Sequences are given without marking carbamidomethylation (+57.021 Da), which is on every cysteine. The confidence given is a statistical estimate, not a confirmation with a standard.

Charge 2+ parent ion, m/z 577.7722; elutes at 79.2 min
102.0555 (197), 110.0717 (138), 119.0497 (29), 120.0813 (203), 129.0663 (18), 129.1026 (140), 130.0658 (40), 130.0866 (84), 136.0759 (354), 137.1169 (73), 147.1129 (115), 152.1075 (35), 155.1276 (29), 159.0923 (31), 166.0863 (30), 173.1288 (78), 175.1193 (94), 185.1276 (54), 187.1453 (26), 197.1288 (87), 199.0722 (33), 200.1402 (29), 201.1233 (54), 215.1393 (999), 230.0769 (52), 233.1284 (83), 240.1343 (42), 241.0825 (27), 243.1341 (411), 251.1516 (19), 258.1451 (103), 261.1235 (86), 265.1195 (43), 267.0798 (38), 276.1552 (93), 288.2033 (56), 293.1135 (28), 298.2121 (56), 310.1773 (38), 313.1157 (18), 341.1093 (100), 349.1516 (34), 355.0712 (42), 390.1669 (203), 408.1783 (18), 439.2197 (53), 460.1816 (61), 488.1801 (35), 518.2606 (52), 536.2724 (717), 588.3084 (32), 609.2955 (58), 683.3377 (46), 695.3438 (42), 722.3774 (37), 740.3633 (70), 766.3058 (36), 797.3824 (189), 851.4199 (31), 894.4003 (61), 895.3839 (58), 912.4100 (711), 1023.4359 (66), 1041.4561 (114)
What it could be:
1) LEN(deam)GGFPYEK	99%
PTMs: deamidation on N3; Theoretical neutral mass: 1153.5292 Da; Error: +0.6 ppm; Intensity explained: 76%; Bonds covered: 9 of 9; Protein: Migration and invasion enhancer 1 (MIEN1, Q9BRT3); Position in protein: 78-87; Observed mass: 1153.530 Da
Assigned peaks: immonium E at 102.0555 | immonium F at 120.0813 | y1-H2O+ at 129.1026 | y1-NH3+ at 130.0866 | immonium Y at 136.0759 | y1+ at 147.1129 | a2+ at 215.1393 | N(deam)GG internal at 230.0769 | PY-CO internal at 233.1284 | b2+ at 243.1341 | y2-H2O+ at 258.1451 | PY internal at 261.1235 | YE-CO internal at 265.1195 | y2+ at 276.1552 | YE internal at 293.1135 | PYE internal at 390.1669 | y3+ at 439.2197 | y4-H2O+ at 518.2606 | y4+ at 536.2724 | y5+ at 683.3377 | y6+ at 740.3633 | y7+ at 797.3824 | y8-H2O+ at 894.4003 | y8-NH3+ at 895.3839 | y8+ at 912.4100 | y9-H2O+ at 1023.4359 | y9+ at 1041.4561

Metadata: Species: Homo sapiens. Recorded for this sample: material: prostate tissue, FFPE radical prostatectomy; method: Super-SILAC spike-in standard, Q Exactive; extract: whole cell protein extract, FASP digest, SAX fractionation. Protein digestion was performed with trypsin. Fragmentation was carried out by HCD.